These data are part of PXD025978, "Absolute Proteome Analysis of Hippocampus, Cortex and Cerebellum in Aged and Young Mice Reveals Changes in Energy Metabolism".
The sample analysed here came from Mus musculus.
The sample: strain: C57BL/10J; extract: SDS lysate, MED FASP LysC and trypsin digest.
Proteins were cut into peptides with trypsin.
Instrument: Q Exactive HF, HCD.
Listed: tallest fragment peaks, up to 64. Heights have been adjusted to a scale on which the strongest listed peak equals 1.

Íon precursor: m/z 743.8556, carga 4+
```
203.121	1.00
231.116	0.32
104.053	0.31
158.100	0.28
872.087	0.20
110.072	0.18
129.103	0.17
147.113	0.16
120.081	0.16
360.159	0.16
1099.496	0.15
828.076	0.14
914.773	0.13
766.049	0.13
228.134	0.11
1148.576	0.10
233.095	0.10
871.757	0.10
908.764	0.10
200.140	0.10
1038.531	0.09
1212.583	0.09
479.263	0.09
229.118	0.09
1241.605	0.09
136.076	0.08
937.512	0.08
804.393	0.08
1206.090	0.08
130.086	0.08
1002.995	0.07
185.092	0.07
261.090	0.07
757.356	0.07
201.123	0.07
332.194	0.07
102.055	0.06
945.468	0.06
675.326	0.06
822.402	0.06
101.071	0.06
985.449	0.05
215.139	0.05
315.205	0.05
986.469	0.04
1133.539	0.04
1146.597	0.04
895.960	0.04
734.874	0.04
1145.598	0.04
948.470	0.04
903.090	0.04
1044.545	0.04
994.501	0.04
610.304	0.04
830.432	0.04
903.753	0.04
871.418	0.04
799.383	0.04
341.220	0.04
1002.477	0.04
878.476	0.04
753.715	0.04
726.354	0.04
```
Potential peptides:
#1 MVEMADGYAVDRAITHLNNNFMFGQK, probability 99%
Modifications: none
Explained intensity: 79%
Bond coverage: 17 of 25
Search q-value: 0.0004
Neutral mass: 2971.393 Da
Assigned peaks: 147.11 [y1 +K], 332.19 [y3 +GQ], 479.26 [y4 +F], 610.30 [y5 +M], 871.42 [y7 +NF], 985.45 [y8 +N], 1099.50 [y9 +N], 1212.58 [y10 +L], 675.33 [y11(2+) +H], 895.96 [y15(2+)], 1003.00 [y17(2+) +VD], 1038.53 [y18(2+) +A], 1148.58 [y20(2+) +GY], 766.05 [y20(3+)], 1206.09 [y21(2+) +D], 804.39 [y21(3+)], 1241.61 [y22(2+) +A], 828.08 [y22(3+)], 871.76 [y23(3+) +M], 914.77 [y24(3+) +E], 231.12 [b2 +MV], 360.16 [b3 +E], 129.10 [y1-H2O], 130.09 [y1-NH3], 994.50 [y17-NH3(2+)], 203.12 [a2], 200.14 [int. LN-CO], 201.12 [int. VE-CO], 215.14 [int. IT], 228.13 [int. LN], 229.12 [int. VE], 233.10 [int. EM-CO], 261.09 [int. EM], 101.07 [imm Q], 102.06 [imm E], 104.05 [imm M], 110.07 [imm H], 120.08 [imm F], 136.08 [imm Y], 872.09 [y23(3+)+i]